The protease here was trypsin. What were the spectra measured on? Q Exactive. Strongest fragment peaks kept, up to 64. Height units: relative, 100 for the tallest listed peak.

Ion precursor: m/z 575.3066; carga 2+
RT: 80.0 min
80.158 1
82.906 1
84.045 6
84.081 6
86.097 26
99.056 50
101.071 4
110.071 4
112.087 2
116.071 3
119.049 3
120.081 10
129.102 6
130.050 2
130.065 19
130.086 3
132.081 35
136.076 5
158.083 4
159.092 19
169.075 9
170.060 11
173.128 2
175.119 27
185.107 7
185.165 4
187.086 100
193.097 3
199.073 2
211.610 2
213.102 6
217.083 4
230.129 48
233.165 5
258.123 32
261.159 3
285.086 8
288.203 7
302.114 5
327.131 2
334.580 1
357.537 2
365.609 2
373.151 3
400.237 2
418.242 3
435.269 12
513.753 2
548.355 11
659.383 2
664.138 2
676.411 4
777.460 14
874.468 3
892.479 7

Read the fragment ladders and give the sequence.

At charge 2+, a precursor m/z of 575.3066 gives a neutral mass of 1148.599 Da.

Starting from water plus a proton (19.018), the y series reads from the C-terminus:
y1 175.119: +156.101 = R
y2 288.203: +113.084 = L/I
y3 435.269: +147.066 = F
y4 548.355: +113.086 = L/I
y5 676.411: +128.056 = Q
y6 777.460: +101.049 = T
y7 892.479: +115.019 = D
What remains between the final y ion and the whole peptide (MH+)? 257.13 = a gap that fits A + W, or E + K (order open)

Reading the b ions from the N-terminus, with a proton (1.007) as the start:
b2 258.123: +257.116 = a gap that fits A + W, or E + Q (order open)
b3 373.151: +115.028 = D

Combined: {257.116}DTQLFLR. These steps give only the mass of each gap. L = Leu or Ile.

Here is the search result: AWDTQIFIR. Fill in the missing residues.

257.116: AW, 257.116 by calculation
Peptide mass: 1148.598 Da (calculated).

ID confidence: very strong
Fragment ions: {"y1 +R": 175.119, "y2 +I": 288.203, "y3 +F": 435.269, "y4 +I": 548.355, "y5 +Q": 676.411, "y6 +T": 777.460, "y7 +D": 892.479, "b2 +AW": 258.123, "b3 +D": 373.151, "y3-NH3": 418.242, "y5-NH3": 659.383, "a2": 230.129, "internal DT-H2O": 199.073, "internal DT": 217.083, "internal IF-CO": 233.165, "internal IF": 261.159, "internal WD": 302.114, "imm(Q-NH3)": 84.045, "imm(L/I)": 86.097, "imm(Q)": 101.071, "imm(R-NH3)": 112.087, "imm(F)": 120.081, "imm(W)": 159.092}